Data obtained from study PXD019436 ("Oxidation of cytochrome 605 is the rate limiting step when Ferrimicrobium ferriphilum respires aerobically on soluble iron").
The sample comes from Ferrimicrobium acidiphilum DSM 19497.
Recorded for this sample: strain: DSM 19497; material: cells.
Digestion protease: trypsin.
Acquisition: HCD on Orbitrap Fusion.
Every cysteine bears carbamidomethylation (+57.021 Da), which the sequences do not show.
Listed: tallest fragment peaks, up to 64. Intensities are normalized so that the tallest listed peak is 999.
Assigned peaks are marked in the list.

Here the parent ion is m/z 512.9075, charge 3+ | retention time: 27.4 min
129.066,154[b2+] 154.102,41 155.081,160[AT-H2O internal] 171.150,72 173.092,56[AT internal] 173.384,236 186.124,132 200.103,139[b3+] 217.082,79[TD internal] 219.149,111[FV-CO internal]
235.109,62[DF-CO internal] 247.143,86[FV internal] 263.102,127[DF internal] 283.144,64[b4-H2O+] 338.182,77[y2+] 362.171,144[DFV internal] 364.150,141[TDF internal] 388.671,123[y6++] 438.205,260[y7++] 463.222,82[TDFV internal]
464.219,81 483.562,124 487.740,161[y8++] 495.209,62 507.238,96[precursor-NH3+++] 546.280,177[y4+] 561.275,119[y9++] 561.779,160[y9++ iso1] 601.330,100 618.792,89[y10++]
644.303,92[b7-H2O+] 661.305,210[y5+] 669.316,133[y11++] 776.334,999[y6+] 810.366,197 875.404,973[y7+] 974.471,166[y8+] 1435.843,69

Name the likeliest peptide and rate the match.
{"AGATDFVVN[+0.9840]DAHYR": 0.99}